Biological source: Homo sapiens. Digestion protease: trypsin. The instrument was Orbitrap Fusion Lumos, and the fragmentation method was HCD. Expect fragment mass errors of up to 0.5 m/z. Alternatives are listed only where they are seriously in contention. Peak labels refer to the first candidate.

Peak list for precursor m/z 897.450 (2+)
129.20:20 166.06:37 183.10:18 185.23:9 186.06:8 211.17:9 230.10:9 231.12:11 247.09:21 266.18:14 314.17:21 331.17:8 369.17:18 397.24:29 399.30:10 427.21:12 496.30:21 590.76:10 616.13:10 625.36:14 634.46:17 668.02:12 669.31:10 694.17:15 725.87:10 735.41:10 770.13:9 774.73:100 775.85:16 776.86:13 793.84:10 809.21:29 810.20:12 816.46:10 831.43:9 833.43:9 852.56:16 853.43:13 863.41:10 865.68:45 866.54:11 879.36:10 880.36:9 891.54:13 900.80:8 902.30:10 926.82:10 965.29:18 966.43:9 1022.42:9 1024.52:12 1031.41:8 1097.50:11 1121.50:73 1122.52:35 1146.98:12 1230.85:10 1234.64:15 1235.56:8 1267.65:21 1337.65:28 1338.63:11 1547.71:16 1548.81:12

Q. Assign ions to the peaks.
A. 331.17 y3, 694.17 y6, 809.21 y7, 1024.52 y9, 1121.50 y10, 1234.64 y11, 1337.65 y12, 669.31 y12++, 725.87 y13++, 1547.71 y14, 774.73 y14++, 247.09 b2, 668.02 b12++, 314.17 y3-NH3, 810.20 y7 M+1, 1122.52 y10 M+1, 1235.56 y11 M+1, 1338.63 y12 M+1, 1548.81 y14 M+1

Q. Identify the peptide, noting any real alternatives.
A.
- VM(ox)PICLPSKDYAEVGR | almost certain, 99%